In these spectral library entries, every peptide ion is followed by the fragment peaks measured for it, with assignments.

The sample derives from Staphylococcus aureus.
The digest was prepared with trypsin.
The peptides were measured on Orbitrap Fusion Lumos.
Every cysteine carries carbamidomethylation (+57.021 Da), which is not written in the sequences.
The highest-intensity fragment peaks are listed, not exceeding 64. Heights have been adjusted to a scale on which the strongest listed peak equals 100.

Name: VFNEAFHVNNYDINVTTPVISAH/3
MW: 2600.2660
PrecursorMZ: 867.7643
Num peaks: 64
110.071 6 immonium H
120.080 18 immonium F
136.075 11 immonium Y
137.969 2
145.384 3
156.076 21 y(1)
157.051 3
160.894 3
169.133 7 internal PV-CO
170.097 3
185.091 3
186.123 5
197.127 8 internal PV
201.124 6 internal VT
214.118 7 y(4)^2+
219.149 27 a(2)
227.112 8 y(2)
228.134 6 internal IN
229.117 6 internal DI
244.421 4
247.144 10 b(2)
262.119 5 internal FN
266.604 3
310.212 9 internal PVI
312.178 7 y(6)^2+
314.145 26 y(3)
316.397 4
337.187 6
343.161 6 internal DIN
361.188 5 b(3)
427.231 20 y(4)
450.268 5
468.277 5
600.935 5
623.351 64 y(6)
698.326 6
724.395 17 y(7)
725.829 9 b(12)^2+
726.320 6
743.308 12
761.054 5
789.441 5
817.394 7 a(7)
825.446 65 y(8)
835.441 5
845.398 18 b(7)
890.370 7
914.471 6
924.522 13 y(9)
944.455 19 b(8)
961.422 8
975.401 6
1038.551 25 y(10)
1058.506 15 b(9)
1172.544 24 b(10)
1204.503 30
1272.573 7
1317.592 11 b(11)-H2O
1335.584 12
1351.588 9
1433.613 12 b(12)-NH3
1450.640 100 b(12)
1564.717 12
1677.770 9 b(14)
Reliability: 0.98

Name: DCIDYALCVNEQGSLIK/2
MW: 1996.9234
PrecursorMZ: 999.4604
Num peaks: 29
130.085 17 y(1)-NH3
133.060 33
178.061 14
178.248 20
178.979 13
189.695 14
203.910 14
215.140 26
276.064 98 b(2)
279.097 21 internal DY
298.139 37
350.130 25
389.149 33 b(3)
394.110 21
450.222 17
484.234 32
504.177 26 b(4)
517.334 41 y(5)
888.477 42 y(8)
896.385 25
966.465 29
987.553 31 y(9)
1117.599 26
1147.576 100 y(10)
1148.594 35
1198.225 33
1260.676 69 y(11)
1332.695 45
1610.771 49
Reliability: 0.90

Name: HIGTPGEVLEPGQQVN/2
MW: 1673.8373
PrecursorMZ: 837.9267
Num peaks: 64
133.060 7 y(1)
157.133 3
172.107 4
185.128 5
186.088 3 internal GQ
200.140 3 internal QV-CO
223.155 5 a(2)
228.133 2 internal QV
232.128 4 y(2)
245.096 3
251.150 6 b(2)
256.165 4
283.140 16 internal PGQ
284.123 2 internal PGE
297.121 2
300.166 7
314.144 2 internal GQQ
342.175 3 y(3)-H2O
343.162 2 y(3)-NH3
383.198 3
391.210 4 b(4)-H2O
394.173 6
409.219 8 b(4)
411.199 28 internal PGQQ
482.268 4
493.242 4
497.210 3
510.267 14 internal PGQQV
522.232 5
608.280 2
609.930 2
621.300 2
625.309 14
642.321 34 y(6)
692.335 8 b(7)
722.370 2 b(14)^2+
736.331 3
751.167 2
763.408 4 a(8)
765.383 2
773.403 4 b(8)-H2O
783.389 3
791.404 18 b(8)
844.381 6
876.486 3
886.480 4 b(9)-H2O
888.477 3
904.491 26 b(9)
907.442 3
908.386 5
989.519 3
991.457 6
1005.539 12 a(10)
1015.521 18 b(10)-H2O
1033.284 3
1033.531 100 b(10)
1055.445 8
1058.442 3
1178.518 4
1187.609 6 b(12)
1226.500 6
1297.657 4 b(13)-H2O
1298.640 4 b(13)-NH3
1315.660 18 b(13)
Reliability: 0.99

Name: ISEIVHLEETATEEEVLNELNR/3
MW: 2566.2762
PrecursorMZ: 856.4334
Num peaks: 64
175.117 6 y(1)
201.122 5 b(2)
203.101 3 internal ET-CO
213.085 4 internal ET-H2O
231.096 9 internal ET
241.080 6 internal EE-H2O
259.091 12 internal EE
272.134 4 y(2)-NH3
289.160 12 y(2)
312.154 6 b(3)-H2O
330.165 5 b(3)
357.177 3 internal LNE
360.139 5 internal EET
388.133 3 internal EEE
402.245 13 y(3)
489.183 3 internal TEEE
531.288 16 y(4)
610.288 3
628.305 8 y(5)-NH3
645.331 74 y(5)
653.340 4 b(12)-H2O^2+
653.838 6
656.302 6
679.376 14 b(6)
741.390 6 y(6)-NH3
758.416 100 y(6)
782.384 5 b(14)-H2O^2+
792.461 17 b(7)
808.418 4
840.456 4 y(7)-NH3
921.505 20 b(8)
937.466 4
968.520 8 y(8)-H2O
986.528 45 y(8)
1020.502 8
1050.547 32 b(9)
1091.544 4
1097.548 9 y(9)-H2O
1105.561 3
1109.547 4
1115.570 42 y(9)
1117.559 3
1133.586 29 b(10)-H2O
1151.595 18 b(10)
1192.596 4
1193.578 3
1204.623 22 b(11)-H2O
1222.605 3
1222.632 24 b(11)
1224.620 3
1226.608 3 y(10)-H2O
1227.598 6 y(21)^2+
1244.616 22 y(10)
1305.673 23 b(12)-H2O
1323.677 12 b(12)
1345.660 11 y(11)
1416.707 8 y(12)
1434.718 25 b(13)-H2O
1452.732 11 b(13)
1581.747 5
1581.772 12 b(14)
1692.789 9 b(15)-H2O
1710.791 8 b(15)
1711.819 9
Reliability: 0.99